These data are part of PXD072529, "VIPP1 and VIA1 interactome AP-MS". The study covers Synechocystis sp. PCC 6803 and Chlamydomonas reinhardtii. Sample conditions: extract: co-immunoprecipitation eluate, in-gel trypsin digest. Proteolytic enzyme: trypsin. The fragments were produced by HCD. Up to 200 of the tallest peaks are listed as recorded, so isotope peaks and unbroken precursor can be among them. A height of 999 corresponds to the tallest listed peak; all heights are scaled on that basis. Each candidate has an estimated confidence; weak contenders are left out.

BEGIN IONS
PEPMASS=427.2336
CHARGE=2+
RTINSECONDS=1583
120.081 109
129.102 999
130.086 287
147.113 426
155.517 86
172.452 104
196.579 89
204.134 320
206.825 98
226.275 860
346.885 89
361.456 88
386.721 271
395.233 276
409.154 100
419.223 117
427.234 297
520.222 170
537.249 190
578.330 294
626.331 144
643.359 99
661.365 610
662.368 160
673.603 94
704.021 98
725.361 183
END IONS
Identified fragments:
147.113  y1 +K
204.134  y2 +G
578.330  y5 +FNL
725.361  y6 +M(ox)
537.249  b4
129.102  y1-H2O
130.086  y1-NH3
661.365  y6-CH4SO
520.222  b4-NH3
643.359  b6-CH4SO
395.233  precursor-CH4SO^2+
427.234  precursor^2+
409.154  int(M(ox)FN)
120.081  imm F
662.368  y6-CH4SO M+1
Leading candidate: KM(ox)FNLGK
P(correct): 0.99
PTMs: oxidation on M2
Molecular formula: C38H64N10O10S
Calculated mass: 852.4528 Da
Precursor mass error: -0.1 ppm
Matched intensity: 68%
Source protein: 40S ribosomal protein S6 (CHLRE_09g400650v5, A8J1G8)
Species: Chlamydomonas reinhardtii
Observed mass: 852.453 Da